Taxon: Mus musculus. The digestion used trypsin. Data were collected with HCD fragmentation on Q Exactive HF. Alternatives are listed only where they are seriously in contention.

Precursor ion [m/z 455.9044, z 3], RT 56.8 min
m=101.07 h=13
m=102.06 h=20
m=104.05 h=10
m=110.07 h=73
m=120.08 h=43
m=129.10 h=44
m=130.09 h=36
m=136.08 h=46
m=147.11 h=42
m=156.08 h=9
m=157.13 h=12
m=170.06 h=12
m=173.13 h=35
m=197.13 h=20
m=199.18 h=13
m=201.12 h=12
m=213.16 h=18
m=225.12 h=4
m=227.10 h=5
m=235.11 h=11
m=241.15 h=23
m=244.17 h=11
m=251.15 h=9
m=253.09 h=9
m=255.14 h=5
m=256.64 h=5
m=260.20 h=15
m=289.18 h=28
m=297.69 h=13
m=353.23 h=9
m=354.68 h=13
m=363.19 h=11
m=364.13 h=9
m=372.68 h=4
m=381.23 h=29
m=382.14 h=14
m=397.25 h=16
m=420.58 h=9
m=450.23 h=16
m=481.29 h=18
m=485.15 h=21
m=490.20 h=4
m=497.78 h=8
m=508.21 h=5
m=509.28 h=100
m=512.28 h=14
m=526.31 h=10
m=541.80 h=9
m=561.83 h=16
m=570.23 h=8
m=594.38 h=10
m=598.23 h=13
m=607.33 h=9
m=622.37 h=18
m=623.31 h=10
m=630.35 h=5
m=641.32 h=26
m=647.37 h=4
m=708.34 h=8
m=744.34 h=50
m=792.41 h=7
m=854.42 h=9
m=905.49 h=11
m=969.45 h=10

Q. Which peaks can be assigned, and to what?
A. 101.07 (Q immonium), 102.06 (E immonium), 110.07 (H immonium), 129.10 (y1-H2O), 130.09 (y1-NH3), 147.11 (y1), 197.13 (a2), 225.12 (b2), 251.15 (int(HI)), 253.09 (int(DH)), 255.14 (b4++), 256.64 (y4++), 260.20 (y2), 353.23 (a3), 354.68 (b6-NH3++), 363.19 (b6++), 364.13 (int(EDH-H2O)), 381.23 (b3), 382.14 (int(EDH)), 397.25 (y3), 450.23 (prec-NH3+++), 481.29 (a4), 485.15 (int(CEDH)), 509.28 (b4), 512.28 (y4), 594.38 (a5), 622.37 (b5), 623.31 (y5-H2O), 641.32 (y5), 708.34 (b6-NH3), 744.34 (y6), 854.42 (b7), 969.45 (b8)

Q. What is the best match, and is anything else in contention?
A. [Gln->pyro-Glu]-QLRQICEDHIK, almost certain, 99%